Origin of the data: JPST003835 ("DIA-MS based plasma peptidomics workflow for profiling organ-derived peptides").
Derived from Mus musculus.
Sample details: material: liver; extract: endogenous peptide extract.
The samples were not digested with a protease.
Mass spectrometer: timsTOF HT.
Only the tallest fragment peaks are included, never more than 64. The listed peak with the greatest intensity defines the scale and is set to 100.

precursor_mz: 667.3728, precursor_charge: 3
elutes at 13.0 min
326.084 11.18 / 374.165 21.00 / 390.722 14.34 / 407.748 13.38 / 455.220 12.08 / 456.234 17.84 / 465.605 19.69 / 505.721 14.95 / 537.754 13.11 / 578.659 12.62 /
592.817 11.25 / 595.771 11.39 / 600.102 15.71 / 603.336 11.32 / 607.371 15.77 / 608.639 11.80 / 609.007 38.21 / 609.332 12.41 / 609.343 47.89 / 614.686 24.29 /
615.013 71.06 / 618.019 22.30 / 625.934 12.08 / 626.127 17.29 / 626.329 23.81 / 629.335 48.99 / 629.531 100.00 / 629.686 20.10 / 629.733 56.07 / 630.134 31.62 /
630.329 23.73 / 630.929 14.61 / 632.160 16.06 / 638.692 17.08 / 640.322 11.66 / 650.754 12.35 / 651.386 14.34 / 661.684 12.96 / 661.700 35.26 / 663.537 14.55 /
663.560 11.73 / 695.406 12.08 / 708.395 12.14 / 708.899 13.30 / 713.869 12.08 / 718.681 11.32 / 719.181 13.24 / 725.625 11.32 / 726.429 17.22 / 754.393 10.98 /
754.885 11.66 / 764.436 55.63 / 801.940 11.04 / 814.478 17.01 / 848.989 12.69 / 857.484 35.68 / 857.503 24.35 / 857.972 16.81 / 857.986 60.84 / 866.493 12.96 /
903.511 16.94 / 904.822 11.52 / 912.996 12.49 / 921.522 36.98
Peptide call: SAQSVLDSKVMKIKSKHN (90%)
Mods: none
Elemental formula: C85H150N26O27S
Calculated monoisotopic mass: 1999.0884 Da
Error: +4.1 ppm
Intensity explained: 26%
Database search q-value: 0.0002
Taxon: Mus musculus
Precursor neutral mass: 1999.097 Da
Peak annotations: b4 at 374.165, b5-H2O at 455.220, b12-NH3++ at 629.335, prec-NH3+++ at 661.700, y6 at 726.429, y13++ at 764.436, b15++ at 801.940, y15-NH3++ at 848.989, y15++ at 857.484, y15++ isotope at 857.986, y16-NH3++ at 912.996, y16++ at 921.522